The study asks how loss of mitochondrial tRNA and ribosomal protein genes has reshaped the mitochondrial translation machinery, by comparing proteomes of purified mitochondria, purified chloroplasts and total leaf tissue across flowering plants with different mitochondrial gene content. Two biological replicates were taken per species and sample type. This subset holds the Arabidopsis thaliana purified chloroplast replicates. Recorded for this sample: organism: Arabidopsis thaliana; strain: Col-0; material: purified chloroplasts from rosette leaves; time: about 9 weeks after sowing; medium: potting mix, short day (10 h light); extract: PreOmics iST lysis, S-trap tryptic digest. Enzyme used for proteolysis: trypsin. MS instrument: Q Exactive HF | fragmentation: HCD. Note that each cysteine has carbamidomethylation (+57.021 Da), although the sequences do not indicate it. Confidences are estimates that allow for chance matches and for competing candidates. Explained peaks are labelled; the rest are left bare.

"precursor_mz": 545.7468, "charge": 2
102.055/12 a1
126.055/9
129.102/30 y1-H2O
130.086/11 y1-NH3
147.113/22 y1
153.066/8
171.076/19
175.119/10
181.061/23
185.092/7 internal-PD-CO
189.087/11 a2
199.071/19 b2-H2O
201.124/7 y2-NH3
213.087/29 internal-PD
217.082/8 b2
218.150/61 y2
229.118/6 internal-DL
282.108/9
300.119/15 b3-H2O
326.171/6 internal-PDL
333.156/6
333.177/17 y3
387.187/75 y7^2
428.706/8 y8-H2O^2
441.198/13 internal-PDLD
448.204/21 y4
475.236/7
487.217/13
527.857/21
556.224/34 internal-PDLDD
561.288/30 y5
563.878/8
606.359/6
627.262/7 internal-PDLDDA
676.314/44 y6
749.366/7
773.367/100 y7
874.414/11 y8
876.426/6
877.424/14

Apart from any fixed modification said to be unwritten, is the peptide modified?
No, nothing to report.

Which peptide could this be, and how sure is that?
  ESTPDLDDAK, 99%

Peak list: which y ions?
y1, y2, y3, y4, y5, y6, y7 and y8.

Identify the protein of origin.
Starch synthase 2, chloroplastic/amyloplastic (SS2, Q9MAC8, Arabidopsis thaliana), residues 107 to 116 (shared; other genes: 2).

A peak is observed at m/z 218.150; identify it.
Peak m/z 218.150 -> y2: the last 2 residues (AK), charge 1+.

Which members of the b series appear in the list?
b2.